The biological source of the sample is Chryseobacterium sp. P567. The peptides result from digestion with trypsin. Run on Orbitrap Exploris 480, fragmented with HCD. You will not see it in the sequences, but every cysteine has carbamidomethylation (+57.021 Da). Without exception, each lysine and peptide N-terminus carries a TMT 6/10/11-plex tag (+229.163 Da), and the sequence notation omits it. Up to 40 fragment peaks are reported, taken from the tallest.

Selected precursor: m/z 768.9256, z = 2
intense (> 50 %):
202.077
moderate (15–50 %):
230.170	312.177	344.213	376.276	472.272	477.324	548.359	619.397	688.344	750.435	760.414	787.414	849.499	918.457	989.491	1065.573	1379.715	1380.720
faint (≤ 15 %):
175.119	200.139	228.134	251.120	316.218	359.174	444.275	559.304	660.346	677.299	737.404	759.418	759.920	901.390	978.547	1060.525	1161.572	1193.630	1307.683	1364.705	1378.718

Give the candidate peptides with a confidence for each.
* NQSEVMAATK (99%)

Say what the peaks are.
* 230.170 = tag ion
* 316.218 = a1
* 344.213 = b1
* 376.276 = y1
* 444.275 = a2
* 472.272 = b2
* 477.324 = y2
* 548.359 = y3
* 559.304 = b3
* 619.397 = y4
* 660.346 = a4
* 688.344 = b4
* 750.435 = y5
* 759.418 = a5
* 759.920 = p-H2O^2+
* 760.414 = p-NH3^2+
* 787.414 = b5
* 849.499 = y6
* 918.457 = b6
* 978.547 = y7
* 989.491 = b7
* 1060.525 = b8
* 1065.573 = y8
* 1161.572 = b9
* 1193.630 = y9

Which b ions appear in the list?
b1, b2, b3, b4, b5, b6, b7, b8 and b9.